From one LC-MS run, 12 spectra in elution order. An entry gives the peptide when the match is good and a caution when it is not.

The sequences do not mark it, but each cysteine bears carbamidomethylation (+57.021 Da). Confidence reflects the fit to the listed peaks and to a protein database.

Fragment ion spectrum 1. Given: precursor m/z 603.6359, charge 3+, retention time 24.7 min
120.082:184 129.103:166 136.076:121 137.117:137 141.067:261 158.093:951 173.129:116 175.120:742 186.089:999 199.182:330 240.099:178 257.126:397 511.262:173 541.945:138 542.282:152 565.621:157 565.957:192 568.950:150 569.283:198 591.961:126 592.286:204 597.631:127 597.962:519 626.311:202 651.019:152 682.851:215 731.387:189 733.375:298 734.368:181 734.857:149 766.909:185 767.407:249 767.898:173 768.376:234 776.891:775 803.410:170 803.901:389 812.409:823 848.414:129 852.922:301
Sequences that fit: {"NAASTLTERPCYNRR": "99%"}
Monoisotopic mass: 1807.8748 Da; Protein match: Ankyrin repeat domain-containing protein 40 (ANKRD40, Q6AI12); Organism: Homo sapiens
Matched peaks:
120.082 184 none
129.103 166 none
136.076 121 Imm-Y
137.117 137 none
141.067 261 none
158.093 951 a2
173.129 116 none
175.120 742 y1
186.089 999 b2
199.182 330 none
240.099 178 b3-NH3
257.126 397 b3
511.262 173 y7++
541.945 138 y13+++
542.282 152 y13+++ isotope
565.621 157 y14+++
565.957 192 y14+++ isotope
568.950 150 none
569.283 198 none
591.961 126 none
592.286 204 b11-H2O++
597.631 127 parent-H2O+++
597.962 519 parent-NH3+++
626.311 202 y9++
651.019 152 none
682.851 215 y10++
731.387 189 none
733.375 298 y11++
734.368 181 none
734.857 149 none
766.909 185 none
767.407 249 none
767.898 173 none
768.376 234 y12-NH3++
776.891 775 y12++
803.410 170 y13-H2O++
803.901 389 y13-NH3++
812.409 823 y13++
848.414 129 none
852.922 301 none

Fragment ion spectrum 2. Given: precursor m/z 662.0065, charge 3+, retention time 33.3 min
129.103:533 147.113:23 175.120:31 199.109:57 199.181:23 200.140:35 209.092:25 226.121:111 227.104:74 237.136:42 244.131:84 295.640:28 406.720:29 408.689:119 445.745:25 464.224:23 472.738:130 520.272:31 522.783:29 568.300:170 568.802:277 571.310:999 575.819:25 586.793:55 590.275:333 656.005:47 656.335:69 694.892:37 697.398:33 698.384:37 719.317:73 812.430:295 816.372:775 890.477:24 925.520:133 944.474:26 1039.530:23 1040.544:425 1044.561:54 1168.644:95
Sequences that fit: {"LLRDAGADLDKPEPTCGR": "90%"}
Monoisotopic mass: 1982.9844 Da; Protein match: NF-kappa-B inhibitor beta (NFKBIB, Q15653); Organism: Homo sapiens
Matched peaks:
129.103 533 none
147.113 23 none
175.120 31 y1
199.109 57 internal-PT
199.181 23 a2
200.140 35 none
209.092 25 internal-PE-H2O
226.121 111 none
227.104 74 internal-PE
237.136 42 none
244.131 84 internal-DK
295.640 28 y5++
406.720 29 b8++
408.689 119 y7++
445.745 25 none
464.224 23 y8-NH3++
472.738 130 y8++
520.272 31 none
522.783 29 none
568.300 170 none
568.802 277 none
571.310 999 none
575.819 25 b11-H2O++
586.793 55 y10++
590.275 333 y5
656.005 47 parent-H2O+++
656.335 69 parent-NH3+++
694.892 37 none
697.398 33 b7
698.384 37 none
719.317 73 y6
812.430 295 b8
816.372 775 y7
890.477 24 none
925.520 133 b9
944.474 26 y8
1039.530 23 none
1040.544 425 b10
1044.561 54 none
1168.644 95 b11

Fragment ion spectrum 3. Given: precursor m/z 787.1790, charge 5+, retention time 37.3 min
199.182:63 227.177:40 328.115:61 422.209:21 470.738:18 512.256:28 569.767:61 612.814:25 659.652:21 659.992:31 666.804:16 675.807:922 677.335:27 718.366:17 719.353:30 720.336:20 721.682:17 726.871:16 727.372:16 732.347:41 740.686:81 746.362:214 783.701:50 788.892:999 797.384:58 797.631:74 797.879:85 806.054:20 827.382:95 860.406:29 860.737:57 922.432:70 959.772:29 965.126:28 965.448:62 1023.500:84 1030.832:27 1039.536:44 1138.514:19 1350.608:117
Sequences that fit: {"RPQYSNPPVQGEVMEGADNQGAGEQGRPVRQNM[Oxidation]YR": "50%", "RPQYSNPPVQGEVM[Oxidation]EGADNQGAGEQGRPVRQNMYR": "35%"}
The peaks do not settle the modification site.
Protein match: Y-box-binding protein 1 (YBX1, P67809); Organism: Homo sapiens
Matched peaks, assuming the first:
199.182 63 none
227.177 40 none
328.115 61 none
422.209 21 b7++
470.738 18 b8++
512.256 28 none
569.767 61 none
612.814 25 b11++
659.652 21 y17+++
659.992 31 y17+++ isotope
666.804 16 none
675.807 922 none
677.335 27 b12++
718.366 17 a6
719.353 30 none
720.336 20 none
721.682 17 y19+++
726.871 16 b13++
727.372 16 b13++ isotope
732.347 41 none
740.686 81 y20+++
746.362 214 b6
783.701 50 y21+++
788.892 999 none
797.384 58 none
797.631 74 none
797.879 85 none
806.054 20 none
827.382 95 y22+++
860.406 29 y23+++
860.737 57 y23+++ isotope
922.432 70 y25+++
959.772 29 none
965.126 28 none
965.448 62 none
1023.500 84 none
1030.832 27 none
1039.536 44 b9
1138.514 19 none
1350.608 117 none

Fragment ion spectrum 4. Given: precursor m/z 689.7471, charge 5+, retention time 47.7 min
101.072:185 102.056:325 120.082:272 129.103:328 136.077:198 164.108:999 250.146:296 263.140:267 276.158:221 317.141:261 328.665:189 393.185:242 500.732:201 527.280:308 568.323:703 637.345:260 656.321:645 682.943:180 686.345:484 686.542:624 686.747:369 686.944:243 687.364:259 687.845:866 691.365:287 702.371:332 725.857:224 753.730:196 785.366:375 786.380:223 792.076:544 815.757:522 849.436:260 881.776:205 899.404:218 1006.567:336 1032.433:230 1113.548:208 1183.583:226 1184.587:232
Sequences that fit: {"CRPLEENTADNEKECIIVWEKKPTVEEK": "90%"}
Monoisotopic mass: 3443.6701 Da; Protein match: E3 SUMO-protein ligase RanBP2 (RANBP2, P49792); Organism: Homo sapiens
Matched peaks:
101.072 185 none
102.056 325 Imm-E
120.082 272 none
129.103 328 y1-H2O
136.077 198 none
164.108 999 none
250.146 296 none
263.140 267 none
276.158 221 y2
317.141 261 b2
328.665 189 b5++
393.185 242 b6++
500.732 201 b8++
527.280 308 b4
568.323 703 none
637.345 260 y10++
656.321 645 b5
682.943 180 none
686.345 484 parent-NH3^5
686.542 624 parent-NH3^5 isotope
686.747 369 parent-NH3^5 2nd isotope
686.944 243 parent-NH3^5 3rd isotope
687.364 259 none
687.845 866 none
691.365 287 none
702.371 332 y6
725.857 224 none
753.730 196 y18+++
785.366 375 b6
786.380 223 none
792.076 544 y19+++
815.757 522 y20+++
849.436 260 y21+++
881.776 205 none
899.404 218 b7
1006.567 336 none
1032.433 230 none
1113.548 208 none
1183.583 226 none
1184.587 232 none

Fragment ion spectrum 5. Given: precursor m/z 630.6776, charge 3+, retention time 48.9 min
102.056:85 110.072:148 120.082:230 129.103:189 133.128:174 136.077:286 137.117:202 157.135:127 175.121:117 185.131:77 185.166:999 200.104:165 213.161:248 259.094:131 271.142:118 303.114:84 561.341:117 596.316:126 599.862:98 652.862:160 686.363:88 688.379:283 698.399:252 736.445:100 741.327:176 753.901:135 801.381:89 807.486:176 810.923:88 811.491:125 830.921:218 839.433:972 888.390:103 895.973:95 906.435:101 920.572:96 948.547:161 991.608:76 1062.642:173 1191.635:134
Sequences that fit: {"VIGNMALNEHLHSSIVR": "99%"}
Monoisotopic mass: 1888.9942 Da; Protein match: Protein SERAC1 (SERAC1, Q96JX3); Organism: Homo sapiens
Matched peaks:
102.056 85 Imm-E
110.072 148 Imm-H
120.082 230 none
129.103 189 none
133.128 174 none
136.077 286 none
137.117 202 none
157.135 127 internal-AL-CO
175.121 117 y1
185.131 77 internal-AL
185.166 999 a2
200.104 165 none
213.161 248 b2
259.094 131 none
271.142 118 none
303.114 84 internal-GNM
561.341 117 y5
596.316 126 y10++
599.862 98 none
652.862 160 y11++
686.363 88 none
688.379 283 y12++
698.399 252 y6
736.445 100 none
741.327 176 none
753.901 135 y13++
801.381 89 none
807.486 176 none
810.923 88 y14++
811.491 125 y7
830.921 218 y15-NH3++
839.433 972 y15++
888.390 103 none
895.973 95 y16++
906.435 101 none
920.572 96 none
948.547 161 y8
991.608 76 none
1062.642 173 none
1191.635 134 y10

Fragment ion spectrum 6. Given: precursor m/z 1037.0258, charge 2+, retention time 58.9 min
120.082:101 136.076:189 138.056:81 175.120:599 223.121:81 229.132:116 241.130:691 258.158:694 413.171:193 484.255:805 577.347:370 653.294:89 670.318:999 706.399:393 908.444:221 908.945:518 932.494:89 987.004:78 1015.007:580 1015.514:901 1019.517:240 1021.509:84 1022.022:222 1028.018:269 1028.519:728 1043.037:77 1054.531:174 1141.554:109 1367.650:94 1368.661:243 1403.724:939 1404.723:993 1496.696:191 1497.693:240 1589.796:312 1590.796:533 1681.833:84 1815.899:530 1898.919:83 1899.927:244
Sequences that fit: {"TRPEGEPSSLSPEELAFAR": "90%"}
Monoisotopic mass: 2072.0174 Da; Protein match: DNA replication complex GINS protein SLD5 (GINS4, Q9BRT9); Organism: Homo sapiens
Matched peaks:
120.082 101 Imm-F
136.076 189 none
138.056 81 none
175.120 599 y1
223.121 81 none
229.132 116 y2-NH3
241.130 691 b2-NH3
258.158 694 b2
413.171 193 internal-PEGE
484.255 805 b4
577.347 370 y5
653.294 89 b6-NH3
670.318 999 b6
706.399 393 y6
908.444 221 y17++
908.945 518 none
932.494 89 y8
987.004 78 none
1015.007 580 none
1015.514 901 none
1019.517 240 y9
1021.509 84 none
1022.022 222 none
1028.018 269 parent-H2O++
1028.519 728 parent-NH3++
1043.037 77 none
1054.531 174 b10
1141.554 109 b11
1367.650 94 b13
1368.661 243 none
1403.724 939 y13
1404.723 993 y13 isotope
1496.696 191 b14
1497.693 240 b14 isotope
1589.796 312 y15
1590.796 533 y15 isotope
1681.833 84 none
1815.899 530 y17
1898.919 83 b18
1899.927 244 none

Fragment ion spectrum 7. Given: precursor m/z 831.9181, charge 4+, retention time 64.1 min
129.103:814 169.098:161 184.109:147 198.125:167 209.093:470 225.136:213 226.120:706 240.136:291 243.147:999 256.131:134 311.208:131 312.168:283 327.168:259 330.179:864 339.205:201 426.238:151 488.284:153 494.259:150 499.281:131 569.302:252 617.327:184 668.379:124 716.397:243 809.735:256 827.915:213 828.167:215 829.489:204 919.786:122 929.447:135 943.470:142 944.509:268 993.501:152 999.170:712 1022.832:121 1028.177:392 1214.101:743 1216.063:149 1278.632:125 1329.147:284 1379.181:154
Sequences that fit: {"NKSPAAVTEPETNKFDSTGYDKDLVEALER": "90%"}
Monoisotopic mass: 3323.6157 Da; Protein match: Katanin p60 ATPase-containing subunit A1 (KATNA1, O75449); Organism: Homo sapiens
Matched peaks:
129.103 814 none
169.098 161 internal-PA
184.109 147 none
198.125 167 none
209.093 470 none
225.136 213 b2-H2O
226.120 706 b2-NH3
240.136 291 internal-PAA
243.147 999 b2
256.131 134 internal-SPA
311.208 131 none
312.168 283 b3-H2O
327.168 259 internal-SPAA
330.179 864 b3
339.205 201 internal-PAAV
426.238 151 none
488.284 153 y4
494.259 150 none
499.281 131 none
569.302 252 b6
617.327 184 y5
668.379 124 b7
716.397 243 y6
809.735 256 y21+++
827.915 213 none
828.167 215 none
829.489 204 y7
919.786 122 none
929.447 135 y16++
943.470 142 none
944.509 268 y8
993.501 152 y17++
999.170 712 y27+++
1022.832 121 none
1028.177 392 y28+++
1214.101 743 y21++
1216.063 149 none
1278.632 125 y22++
1329.147 284 y23++
1379.181 154 none

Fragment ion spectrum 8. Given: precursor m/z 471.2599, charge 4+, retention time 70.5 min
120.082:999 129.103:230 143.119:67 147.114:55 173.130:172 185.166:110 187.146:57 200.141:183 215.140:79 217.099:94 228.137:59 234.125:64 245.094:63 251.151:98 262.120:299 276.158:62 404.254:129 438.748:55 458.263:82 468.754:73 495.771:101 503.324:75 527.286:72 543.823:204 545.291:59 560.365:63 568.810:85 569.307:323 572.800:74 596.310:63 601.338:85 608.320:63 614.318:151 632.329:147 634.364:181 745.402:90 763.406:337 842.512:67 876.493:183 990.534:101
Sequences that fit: {"DKTLSSIFNIEMVKEK": "99%"}
Monoisotopic mass: 1880.9918 Da; Protein match: ATP synthase mitochondrial F1 complex assembly factor 1 (ATPAF1, Q5TC12); Organism: Homo sapiens
Matched peaks:
120.082 999 Imm-F
129.103 230 y1-H2O
143.119 67 none
147.114 55 y1
173.130 172 none
185.166 110 none
187.146 57 internal-TL-CO
200.141 183 internal-NI-CO
215.140 79 internal-TL
217.099 94 none
228.137 59 internal-NI
234.125 64 internal-FN-CO
245.094 63 none
251.151 98 none
262.120 299 internal-FN
276.158 62 y2
404.254 129 y3
438.748 55 y7++
458.263 82 b4
468.754 73 none
495.771 101 y8++
503.324 75 y4
527.286 72 b5-H2O
543.823 204 none
545.291 59 b5
560.365 63 none
568.810 85 none
569.307 323 y9++
572.800 74 none
596.310 63 none
601.338 85 none
608.320 63 none
614.318 151 b6-H2O
632.329 147 b6
634.364 181 y5
745.402 90 none
763.406 337 y6
842.512 67 none
876.493 183 y7
990.534 101 y8

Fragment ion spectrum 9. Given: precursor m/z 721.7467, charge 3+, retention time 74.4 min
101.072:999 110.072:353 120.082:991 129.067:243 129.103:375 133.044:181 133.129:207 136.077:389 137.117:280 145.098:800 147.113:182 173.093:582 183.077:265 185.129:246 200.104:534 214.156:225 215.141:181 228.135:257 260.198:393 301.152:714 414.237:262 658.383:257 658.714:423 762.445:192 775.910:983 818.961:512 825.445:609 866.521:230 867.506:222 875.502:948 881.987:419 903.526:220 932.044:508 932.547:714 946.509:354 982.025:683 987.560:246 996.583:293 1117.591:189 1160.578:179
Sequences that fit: {"TAQILNLQQHLSALEKDIK": "90%"}
Monoisotopic mass: 2162.2059 Da; Protein match: Structural maintenance of chromosomes protein 6 (SMC6, Q96SB8); Organism: Homo sapiens
Matched peaks:
101.072 999 Imm-Q
110.072 353 Imm-H
120.082 991 none
129.067 243 none
129.103 375 y1-H2O
133.044 181 none
133.129 207 none
136.077 389 none
137.117 280 none
145.098 800 a2
147.113 182 y1
173.093 582 b2
183.077 265 none
185.129 246 none
200.104 534 none
214.156 225 none
215.141 181 none
228.135 257 none
260.198 393 y2
301.152 714 b3
414.237 262 b4
658.383 257 none
658.714 423 none
762.445 192 none
775.910 983 none
818.961 512 y14++
825.445 609 none
866.521 230 none
867.506 222 none
875.502 948 y15++
881.987 419 none
903.526 220 y8
932.044 508 y16++
932.547 714 y16++ isotope
946.509 354 none
982.025 683 none
987.560 246 y17-NH3++
996.583 293 none
1117.591 189 none
1160.578 179 none

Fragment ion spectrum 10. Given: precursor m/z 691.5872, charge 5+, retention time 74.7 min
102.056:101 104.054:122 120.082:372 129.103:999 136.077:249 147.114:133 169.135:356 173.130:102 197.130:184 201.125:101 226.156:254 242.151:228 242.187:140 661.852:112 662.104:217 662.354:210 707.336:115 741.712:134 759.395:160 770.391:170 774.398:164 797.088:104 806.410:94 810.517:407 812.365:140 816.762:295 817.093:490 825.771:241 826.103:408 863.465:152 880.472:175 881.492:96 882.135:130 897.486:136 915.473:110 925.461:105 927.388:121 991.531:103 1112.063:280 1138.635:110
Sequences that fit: {"IKLQVLDPVPKPVIKIEKIEDMDDNCYLK": "90%"}
Monoisotopic mass: 3452.8663 Da; Protein match: CD48 antigen (CD48, P09326); Organism: Homo sapiens
Matched peaks:
102.056 101 Imm-E
104.054 122 Imm-M
120.082 372 none
129.103 999 y1-H2O
136.077 249 Imm-Y
147.114 133 y1
169.135 356 b3-H2O++
173.130 102 none
197.130 184 none
201.125 101 none
226.156 254 none
242.151 228 none
242.187 140 b2
661.852 112 none
662.104 217 none
662.354 210 none
707.336 115 none
741.712 134 y18+++
759.395 160 none
770.391 170 none
774.398 164 none
797.088 104 none
806.410 94 none
810.517 407 b7
812.365 140 y6
816.762 295 y20+++
817.093 490 y20+++ isotope
825.771 241 none
826.103 408 none
863.465 152 none
880.472 175 none
881.492 96 none
882.135 130 y22+++
897.486 136 none
915.473 110 none
925.461 105 none
927.388 121 y7
991.531 103 none
1112.063 280 y18++
1138.635 110 none

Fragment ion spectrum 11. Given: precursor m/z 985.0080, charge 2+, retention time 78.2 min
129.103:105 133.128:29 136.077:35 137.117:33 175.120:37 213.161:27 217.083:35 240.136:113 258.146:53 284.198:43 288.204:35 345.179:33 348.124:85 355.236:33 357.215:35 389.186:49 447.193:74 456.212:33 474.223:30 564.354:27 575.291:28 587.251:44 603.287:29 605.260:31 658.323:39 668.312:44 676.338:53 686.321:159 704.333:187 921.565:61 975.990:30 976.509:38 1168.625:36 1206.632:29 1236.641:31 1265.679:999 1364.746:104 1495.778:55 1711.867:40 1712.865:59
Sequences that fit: {"EKSEMVPSCPFIYIIR": "99%"}
Monoisotopic mass: 1967.9849 Da; Protein match: Nuclear pore complex protein Nup85 (NUP85, Q9BW27); Organism: Homo sapiens
Matched peaks:
129.103 105 none
133.128 29 none
136.077 35 Imm-Y
137.117 33 none
175.120 37 y1
213.161 27 none
217.083 35 internal-SE
240.136 113 b2-H2O
258.146 53 b2
284.198 43 none
288.204 35 y2
345.179 33 b3
348.124 85 internal-SEM
355.236 33 none
357.215 35 none
389.186 49 none
447.193 74 internal-SEMV
456.212 33 b4-H2O
474.223 30 b4
564.354 27 y4
575.291 28 none
587.251 44 b5-H2O
603.287 29 none
605.260 31 b5
658.323 39 none
668.312 44 none
676.338 53 a6
686.321 159 b6-H2O
704.333 187 b6
921.565 61 y7
975.990 30 none
976.509 38 none
1168.625 36 y9
1206.632 29 none
1236.641 31 none
1265.679 999 y10
1364.746 104 y11
1495.778 55 y12
1711.867 40 y14
1712.865 59 y14 isotope

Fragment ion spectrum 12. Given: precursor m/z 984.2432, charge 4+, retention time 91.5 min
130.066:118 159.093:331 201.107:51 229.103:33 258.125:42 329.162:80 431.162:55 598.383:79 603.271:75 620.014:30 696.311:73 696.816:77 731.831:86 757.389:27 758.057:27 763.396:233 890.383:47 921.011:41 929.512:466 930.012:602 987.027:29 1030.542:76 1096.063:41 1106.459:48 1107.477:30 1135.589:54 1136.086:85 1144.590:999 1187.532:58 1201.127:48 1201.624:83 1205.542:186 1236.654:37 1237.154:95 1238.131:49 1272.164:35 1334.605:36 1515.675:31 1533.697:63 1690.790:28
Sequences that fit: {"LSESGETWSEVWAAIPMSDPQVLHLQGGSQDGRLPR": "90%"}
Monoisotopic mass: 3932.9115 Da; Protein match: FYVE, RhoGEF and PH domain-containing protein 3 (FGD3, Q5JSP0); Organism: Homo sapiens
Matched peaks:
130.066 118 none
159.093 331 Imm-W
201.107 51 internal-PM-CO
229.103 33 internal-PM
258.125 42 internal-WA
329.162 80 internal-WAA
431.162 55 internal-PMSD
598.383 79 y5
603.271 75 b6
620.014 30 y17+++
696.311 73 none
696.816 77 none
731.831 86 none
757.389 27 none
758.057 27 none
763.396 233 y21+++
890.383 47 none
921.011 41 none
929.512 466 y17++
930.012 602 y17++ isotope
987.027 29 y18++
1030.542 76 y19++
1096.063 41 y20++
1106.459 48 none
1107.477 30 none
1135.589 54 y21-H2O++
1136.086 85 y21-NH3++
1144.590 999 y21++
1187.532 58 b11-H2O
1201.127 48 y22++
1201.624 83 y22++ isotope
1205.542 186 b11
1236.654 37 y23++
1237.154 95 y23++ isotope
1238.131 49 none
1272.164 35 y24++
1334.605 36 none
1515.675 31 b14-H2O
1533.697 63 b14
1690.790 28 none

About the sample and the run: The sample analysed here came from Homo sapiens. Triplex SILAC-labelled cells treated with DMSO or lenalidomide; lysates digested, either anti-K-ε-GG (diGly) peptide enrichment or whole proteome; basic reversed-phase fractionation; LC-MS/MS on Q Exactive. Experimental condition: extract: whole proteome; method: triplex SILAC (light/medium/heavy), basic reversed-phase fractionation, Q Exactive; silac mix: light DMSO, medium lenalidomide 1 uM, heavy lenalidomide 10 uM; fraction: 20. The peptides come from proteins digested with trypsin. Ions fragmented via HCD.